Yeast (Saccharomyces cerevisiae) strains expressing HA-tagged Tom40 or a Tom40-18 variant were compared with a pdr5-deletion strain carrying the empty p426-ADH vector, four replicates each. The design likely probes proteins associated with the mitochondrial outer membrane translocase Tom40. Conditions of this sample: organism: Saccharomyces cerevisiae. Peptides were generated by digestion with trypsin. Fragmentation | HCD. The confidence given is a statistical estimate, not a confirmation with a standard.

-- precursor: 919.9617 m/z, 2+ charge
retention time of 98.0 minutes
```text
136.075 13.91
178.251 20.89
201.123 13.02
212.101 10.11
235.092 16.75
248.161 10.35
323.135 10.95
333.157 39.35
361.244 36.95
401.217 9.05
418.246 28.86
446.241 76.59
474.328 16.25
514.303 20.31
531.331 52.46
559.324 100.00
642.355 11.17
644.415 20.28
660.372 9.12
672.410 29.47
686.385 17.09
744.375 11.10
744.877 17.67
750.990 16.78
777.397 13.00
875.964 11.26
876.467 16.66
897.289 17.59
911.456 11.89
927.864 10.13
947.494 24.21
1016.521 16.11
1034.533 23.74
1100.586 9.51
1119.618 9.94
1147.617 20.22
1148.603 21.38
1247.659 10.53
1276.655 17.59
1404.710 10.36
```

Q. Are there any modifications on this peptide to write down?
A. No, none to report.

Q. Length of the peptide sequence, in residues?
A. Length: 16 residues.

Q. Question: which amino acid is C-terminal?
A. D, aspartate.

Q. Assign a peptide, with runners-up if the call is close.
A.
* QRLESYVASIEQTVTD: 0.99

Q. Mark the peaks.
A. Imm-Y = 136.075, y2 = 235.092, b13-H2O^2 = 744.375, b13-NH3^2 = 744.877, b6 = 777.397, b7 = 876.467, p-NH3^2 = 911.456, b8 = 947.494, b9-H2O = 1016.521, b9 = 1034.533, a10 = 1119.618, b10 = 1147.617, b11 = 1276.655, b12 = 1404.710

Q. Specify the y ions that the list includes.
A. y2.

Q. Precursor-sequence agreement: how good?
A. By calculation the m/z is 919.9602, which means an error of +1.7 ppm.

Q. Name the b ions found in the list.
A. b6, b7, b8, b9, b10, b11 and b12.